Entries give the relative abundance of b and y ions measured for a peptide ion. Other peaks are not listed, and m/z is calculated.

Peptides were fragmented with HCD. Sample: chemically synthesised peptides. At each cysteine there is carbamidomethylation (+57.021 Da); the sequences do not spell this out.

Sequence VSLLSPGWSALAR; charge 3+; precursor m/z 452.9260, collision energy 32
175.119	364	y1
187.108	168	b2
246.156	208	y2
300.192	60	b3
359.240	349	y3
429.235	79	y8++
430.277	438	y4
517.309	999	y5
654.382	67	b7
703.389	269	y6
760.410	427	y7
857.463	64	y8
944.495	57	y9

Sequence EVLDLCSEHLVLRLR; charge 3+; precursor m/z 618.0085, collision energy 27
175.119	14	y1
229.118	206	b2
328.732	5	y5++
342.202	20	b3
385.274	12	y6++
453.803	50	y7++
457.229	21	b4
518.325	17	y8++
561.841	166	y9++
570.313	5	b5
641.856	551	y10++
698.398	451	y11++
755.912	881	y12++
812.454	999	y13++
861.988	28	y14++

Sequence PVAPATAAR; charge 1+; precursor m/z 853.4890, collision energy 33
175.119	999	y1
268.166	440	b3
317.193	176	y3
365.218	145	b4
436.255	263	b5
537.303	288	b6
586.331	550	y6
608.340	337	b7
657.368	159	y7
679.377	247	b8

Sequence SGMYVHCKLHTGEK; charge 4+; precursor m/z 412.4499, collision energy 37
145.061	427	b2
147.113	619	y1
276.101	54	b3
276.155	131	y2
286.145	63	y5++
333.177	526	y3
370.522	196	y9+++
403.545	25	y10+++
406.735	32	y7++
434.225	999	y4
457.899	34	y11+++
486.750	235	y8++
555.280	965	y9++
571.283	662	y5
604.814	153	y10++
684.367	443	y6
686.346	168	y11++
780.377	33	y13++
812.462	325	y7
972.493	583	y8
1109.552	123	y9

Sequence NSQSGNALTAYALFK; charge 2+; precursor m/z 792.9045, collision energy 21
147.113	126	y1
202.082	145	b2
294.181	335	y2
330.141	364	b3
407.265	234	y3
417.173	331	b4
474.194	56	b5
478.302	302	y4
588.237	121	b6
628.338	19	y12++
641.366	257	y5
659.274	244	b7
692.367	762	y13++
712.403	301	y6
735.883	265	y14++
772.358	145	b8
813.451	739	y7
873.406	60	b9
926.535	659	y8
944.443	49	b10
997.572	398	y9
1107.506	76	b11
1111.615	233	y10
1168.636	570	y11
1178.544	55	b12
1255.668	999	y12
1291.628	71	b13
1383.727	99	y13
1438.696	46	b14

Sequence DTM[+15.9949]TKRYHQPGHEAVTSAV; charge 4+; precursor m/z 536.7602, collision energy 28
118.086	753	y1
189.123	170	y2
217.082	12	b2
276.155	7	y3
407.209	11	y8++
435.719	17	y9++
490.230	25	b12+++
525.245	45	b8++
533.244	270	b13+++
556.923	999	b14+++
589.275	143	b9++
589.946	656	b15+++
623.628	292	b16+++
643.320	45	y17+++
652.639	308	b17+++
666.312	13	b11++
676.318	142	b18+++
734.841	66	b12++
776.387	9	y14++
799.362	75	b13++
813.410	23	y8
834.881	194	b14++
870.432	10	y9
884.415	159	b15++
934.939	30	b16++
978.455	30	b17++
1177.542	11	b9

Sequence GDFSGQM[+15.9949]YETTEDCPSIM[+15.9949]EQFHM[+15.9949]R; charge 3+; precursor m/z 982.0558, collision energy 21
173.056	40	b2
175.119	53	y1
320.124	292	b3
322.154	69	y2
407.156	373	b4
432.195	58	y6++
459.213	105	y3
464.178	124	b5
505.713	206	y7++
562.255	71	y8++
592.236	320	b6
605.771	78	y9++
606.282	82	y4
654.297	697	y10++
734.312	560	y11++
739.272	343	b7
791.826	305	y12++
856.347	267	y13++
863.383	62	y6
902.335	226	b8
906.871	448	y14++
957.395	995	y15++
1010.418	91	y7
1021.916	755	y16++
1031.377	185	b9
1103.448	999	y17++
1132.425	60	b10
1176.966	952	y18++
1233.473	108	b11
1240.995	214	y19++
1269.506	838	y20++
1307.587	75	y10
1313.022	373	y21++
1362.515	33	b12
1477.542	70	b13
1637.573	62	b14

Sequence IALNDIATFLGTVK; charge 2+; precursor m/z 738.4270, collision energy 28
147.113	217	y1
185.128	805	b2
298.213	174	b3
404.250	209	y4
412.255	101	b4
517.334	118	y5
527.282	291	b5
589.824	126	y11++
640.366	99	b6
646.366	255	y12++
664.403	127	y6
765.451	329	y7
836.488	999	y8
949.572	355	y9
1064.599	356	y10
1178.642	440	y11

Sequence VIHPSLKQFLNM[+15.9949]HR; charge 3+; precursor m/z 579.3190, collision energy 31
175.119	169	y1
213.160	68	b2
287.132	10	y4++
312.178	46	y2
343.674	18	y5++
350.219	614	b3
452.274	18	b8++
459.213	37	y3
525.808	23	b9++
534.303	12	b5
545.285	52	y8++
573.256	169	y4
582.350	12	b10++
601.827	47	y9++
645.343	105	y10++
647.388	18	b6
686.340	183	y5
693.869	999	y11++
712.890	12	b12++
762.399	174	y12++
775.482	51	b7
818.941	15	y13++
833.409	147	y6
961.467	99	y7
1089.562	20	y8
1289.678	19	y10

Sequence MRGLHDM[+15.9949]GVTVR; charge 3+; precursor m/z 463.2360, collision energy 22
175.119	155	y1
298.160	378	b5++
339.684	110	y6++
355.674	999	b6++
375.235	280	y3
397.197	392	y7++
429.191	621	b7++
457.702	387	b8++
465.727	135	y8++
507.236	250	b9++
531.325	637	y5
595.313	472	b5
678.360	364	y6
793.387	236	y7

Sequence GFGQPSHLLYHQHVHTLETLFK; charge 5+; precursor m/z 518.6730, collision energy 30
147.113	201	y1
205.097	275	b2
262.119	40	b3
294.181	149	y2
494.777	45	y8++
508.313	51	y4
612.840	41	y10++
637.356	136	y5
672.699	252	y16+++
701.709	135	y17+++
734.060	999	y18+++
745.399	136	y12++
750.440	97	y6
826.931	187	y13++
851.487	164	y7
883.473	241	y14++
940.015	224	y15++
988.546	161	y8
1008.544	41	y16++

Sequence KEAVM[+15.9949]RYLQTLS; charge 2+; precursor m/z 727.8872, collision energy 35
106.050	100	y1
219.134	343	y2
258.145	437	b2
329.182	258	b3
366.197	99	b6++
428.250	115	b4
447.729	117	b7++
448.240	82	y4
504.271	406	b8++
568.300	999	b9++
618.824	768	b10++
675.366	202	b11++
731.387	127	b6
880.489	207	y7
894.450	145	b7
1007.534	440	b8
1027.524	224	y8
1126.593	116	y9
1135.593	297	b9
1197.630	301	y10
1236.641	70	b10
1326.672	139	y11